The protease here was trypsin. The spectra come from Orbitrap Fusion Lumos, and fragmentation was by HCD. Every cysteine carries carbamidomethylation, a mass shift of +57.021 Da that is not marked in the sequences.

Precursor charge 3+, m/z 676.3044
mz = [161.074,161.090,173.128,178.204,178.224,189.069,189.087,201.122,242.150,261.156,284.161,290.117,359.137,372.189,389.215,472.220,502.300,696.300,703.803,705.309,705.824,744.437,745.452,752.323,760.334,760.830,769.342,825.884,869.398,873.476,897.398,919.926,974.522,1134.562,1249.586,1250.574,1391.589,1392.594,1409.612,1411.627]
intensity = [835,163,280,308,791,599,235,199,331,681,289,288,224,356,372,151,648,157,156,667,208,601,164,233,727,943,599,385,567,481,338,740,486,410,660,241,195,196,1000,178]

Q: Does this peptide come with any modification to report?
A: Yes, as follows: a diglycine remnant of ubiquitin on K12.

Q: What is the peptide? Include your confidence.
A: GMTSLQCDCTEK[+114.0429]LQNK
Reliability: 99%
Could also be: -

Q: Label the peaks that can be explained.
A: y2 261.156, y3 389.215, y4 502.300, y5 744.437, y6 873.476, y7 974.522, y8 1134.562, y9 1249.586, y10 1409.612, y10²⁺ 705.309, y11²⁺ 769.342, y12²⁺ 825.884, y13²⁺ 869.398, y14²⁺ 919.926, b2 189.069, b3 290.117, y3-NH3 372.189, y10-H2O 1391.589, y10-NH3 1392.594, y10-H2O²⁺ 696.300, y11-H2O²⁺ 760.334, y11-NH3²⁺ 760.830, b4-H2O 359.137, b5-H2O 472.220, a2 161.074, internal SL-CO 173.128, internal TS 189.087, internal SL 201.122, internal LQ 242.150

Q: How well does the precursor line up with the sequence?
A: Computed m/z 676.3045, giving -0.2 ppm error.

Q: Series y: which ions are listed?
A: y2, y3, y4, y5, y6, y7, y8, y9, y10, y11, y12, y13 and y14.